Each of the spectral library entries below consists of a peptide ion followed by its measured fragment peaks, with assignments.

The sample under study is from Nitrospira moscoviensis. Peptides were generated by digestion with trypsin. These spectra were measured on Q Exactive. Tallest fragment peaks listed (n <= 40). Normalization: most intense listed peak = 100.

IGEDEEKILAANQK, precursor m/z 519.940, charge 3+
129.102 58 y1-H2O
130.086 20 y1-NH3
143.117 6 a2
147.112 29 y1
149.044 11
159.075 7
167.055 39
171.112 10 b2
187.070 12
223.063 5
239.093 12
240.132 12
243.108 5
245.076 12
257.159 6 y2-H2O
258.143 15 y2-NH3
275.170 5 y2
281.049 5
299.060 100
302.096 9 GED internal
344.974 20
355.160 6
359.027 12
374.119 5 EDE internal
389.213 8 y3
415.036 13
460.248 11 y4
531.288 20 y5
560.181 5
613.363 6
644.368 20 y6
690.343 5
721.306 14
722.867 8 y13²⁺
757.455 14 y7
792.347 9
801.363 11 b7
863.426 8
881.431 6
885.553 8 y8
Match confidence: 0.99

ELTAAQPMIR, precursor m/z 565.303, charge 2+
84.081 6
86.097 52 Imm-L/I
101.071 6 Imm-Q
102.055 7 a1
112.087 7 Imm-R-NH3
115.086 8
129.102 10
136.075 15
143.117 8
156.112 13
158.092 14 y1-NH3
173.055 9
173.091 9 TA internal
175.118 100 y1
183.148 12
197.127 9
199.180 7
215.138 39 a2
225.122 7 b2-H2O
243.133 8 b2
249.158 26
271.175 53 y2-NH3
272.182 7
277.153 43
288.201 7 y2
308.159 7
326.169 12 b3-H2O
339.170 8
351.199 7
379.195 8
384.258 7
397.206 7 b4-H2O
499.267 6 y4-NH3
516.294 36 y4
547.321 18
644.352 10 y5
677.333 21
715.387 21 y6
786.425 12 y7
887.472 26 y8
Match confidence: 0.99

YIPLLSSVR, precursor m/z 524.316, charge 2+
74.061 5
84.045 11
84.082 25
86.097 100 Imm-L/I
101.072 5
102.056 10
110.072 13
116.071 4
120.081 38
129.103 32
130.087 5
136.076 65 Imm-Y
143.119 5
147.114 7
158.093 5 y1-NH3
163.149 7
173.129 6 LS-CO internal
175.120 26 y1
183.150 52 IP-CO internal
187.145 5
199.170 7
201.124 14 LS internal
211.145 31 IP internal
249.160 57 a2
277.155 4 b2
321.130 12
337.096 6
355.107 17
361.220 5 y3
386.240 7 y7²⁺
397.118 17
448.252 19 y4
465.180 17
471.293 5
515.329 4
561.337 46 y5
610.329 5
644.375 5
674.423 21 y6
771.474 46 y7
Match confidence: 0.99

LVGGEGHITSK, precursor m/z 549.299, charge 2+
84.081 13 Imm-K-NH3
86.097 96 Imm-L/I
91.058 6
110.071 24 Imm-H
117.593 4
129.102 19 y1-H2O
147.112 9 y1
149.045 7
167.055 24
175.118 9
185.164 100 a2
193.304 4
197.129 5
213.158 20 b2
221.084 12
223.270 4
225.042 25
227.021 6
234.145 8 y2
239.094 77
239.117 6
262.150 11
295.102 12
299.061 22
335.192 6 y3
369.119 11
372.626 4
410.175 7
438.172 13
443.223 11 y9²⁺
448.277 6 y4
470.339 5
521.318 5
523.259 11
551.253 15
585.331 7 y5
642.350 6 y6
652.302 7
757.339 4
885.436 37 y9
Match confidence: 0.99